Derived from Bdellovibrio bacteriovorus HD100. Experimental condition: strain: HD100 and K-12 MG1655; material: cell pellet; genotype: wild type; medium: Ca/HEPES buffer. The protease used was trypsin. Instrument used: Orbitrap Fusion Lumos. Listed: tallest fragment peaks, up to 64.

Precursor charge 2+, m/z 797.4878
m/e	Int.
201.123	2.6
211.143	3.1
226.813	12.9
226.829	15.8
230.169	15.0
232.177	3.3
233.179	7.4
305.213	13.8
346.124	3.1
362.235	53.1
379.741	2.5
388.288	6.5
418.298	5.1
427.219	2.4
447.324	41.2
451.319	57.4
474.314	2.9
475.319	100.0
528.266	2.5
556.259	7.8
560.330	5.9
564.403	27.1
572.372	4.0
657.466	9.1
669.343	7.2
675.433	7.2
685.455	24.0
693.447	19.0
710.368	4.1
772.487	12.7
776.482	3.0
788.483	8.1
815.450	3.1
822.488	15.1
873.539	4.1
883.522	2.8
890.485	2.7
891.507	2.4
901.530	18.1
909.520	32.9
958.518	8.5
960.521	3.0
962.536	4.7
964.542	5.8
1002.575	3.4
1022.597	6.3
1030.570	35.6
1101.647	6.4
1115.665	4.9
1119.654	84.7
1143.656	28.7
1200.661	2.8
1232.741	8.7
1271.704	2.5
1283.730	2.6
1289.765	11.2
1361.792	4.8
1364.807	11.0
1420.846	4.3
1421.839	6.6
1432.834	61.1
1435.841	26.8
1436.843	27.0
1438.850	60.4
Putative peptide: [TMTpro]-GLPLSEEIK[TMTpro]
Probability: 0.99
Elemental formula: C60[13C]14H126N12[15N]4O21; Theoretical neutral mass: 1592.9635 Da; Mass error: -1.5 ppm; Share of listed intensity explained: 66%; Cleavages seen: 8 of 8; Organism: Bdellovibrio bacteriovorus; Neutral mass: 1592.961 Da; Stretches of unproven order: none
Fragment annotation: 201.123: internal LS, 211.143: internal LP, 305.213: intact tag, 346.124: internal SEE, 362.235: b1, 427.219: internal PLSE, 447.324: a2, 451.319: y1, 475.319: b2, 556.259: internal PLSEE, 560.330: y7++, 564.403: y2, 572.372: b3, 669.343: internal PLSEEI, 675.433: y3-H2O, 685.455: b4, 693.447: y3, 772.487: b5, 788.483: precursor-H2O++, 822.488: y4, 873.539: a6, 883.522: b6-H2O, 891.507: y5-H2O, 901.530: b6, 909.520: y5, 1002.575: a7, 1022.597: y6, 1030.570: b7, 1101.647: y7-H2O, 1115.665: a8, 1119.654: y7, 1143.656: b8, 1232.741: y8